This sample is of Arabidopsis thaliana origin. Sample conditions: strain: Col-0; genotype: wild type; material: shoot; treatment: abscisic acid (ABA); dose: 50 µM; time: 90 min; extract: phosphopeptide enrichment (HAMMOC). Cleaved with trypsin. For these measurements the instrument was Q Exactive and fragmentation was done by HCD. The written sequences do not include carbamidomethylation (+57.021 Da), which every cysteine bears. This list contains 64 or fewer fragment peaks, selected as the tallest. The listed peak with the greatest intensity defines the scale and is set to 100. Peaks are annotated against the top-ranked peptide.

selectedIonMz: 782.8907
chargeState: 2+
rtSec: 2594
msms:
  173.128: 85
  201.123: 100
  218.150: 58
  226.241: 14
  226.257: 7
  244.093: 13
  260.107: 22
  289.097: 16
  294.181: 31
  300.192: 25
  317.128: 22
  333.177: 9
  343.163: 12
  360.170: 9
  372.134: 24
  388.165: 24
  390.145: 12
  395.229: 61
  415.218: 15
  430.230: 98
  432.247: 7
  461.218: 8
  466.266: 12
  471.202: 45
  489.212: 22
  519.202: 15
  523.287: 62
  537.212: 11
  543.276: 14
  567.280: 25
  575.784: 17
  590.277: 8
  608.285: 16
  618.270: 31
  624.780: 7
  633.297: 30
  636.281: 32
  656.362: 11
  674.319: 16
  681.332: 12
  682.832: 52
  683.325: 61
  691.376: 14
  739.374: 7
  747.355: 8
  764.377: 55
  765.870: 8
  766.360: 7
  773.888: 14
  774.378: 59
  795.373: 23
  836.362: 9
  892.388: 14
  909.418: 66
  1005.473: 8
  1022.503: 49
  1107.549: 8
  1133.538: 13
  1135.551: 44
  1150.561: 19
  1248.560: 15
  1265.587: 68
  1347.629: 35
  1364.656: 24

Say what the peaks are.
218.15 is y2, 333.18 is y3, 430.23 is y4, 681.33 is y6, 795.37 is y7, 909.42 is y8, 1022.50 is y9, 1150.56 is y10, 575.78 is y10 2+, 1265.59 is y11, 633.30 is y11 2+, 1364.66 is y12, 682.83 is y12 2+, 739.37 is y13 2+, 201.12 is b2, 300.19 is b3, 415.22 is b4, 543.28 is b5, 656.36 is b6, 1135.55 is b10, 1347.63 is b12, 674.32 is b12 2+, 892.39 is y8-NH3, 1005.47 is y9-NH3, 1133.54 is y10-NH3, 1248.56 is y11-NH3, 624.78 is y11-NH3 2+, 608.29 is b11-NH3 2+, 173.13 is a2, 1107.55 is a10, 773.89 is p-H2O 2+, 774.38 is p-NH3 2+, 244.09 is internal DQ, 343.16 is internal VDQ

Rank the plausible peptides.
{"SLVDQLNNNHPDAK": "almost certain"}

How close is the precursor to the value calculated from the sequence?
The theoretical value, m/z 782.8893, yields a relative error of +1.7 ppm.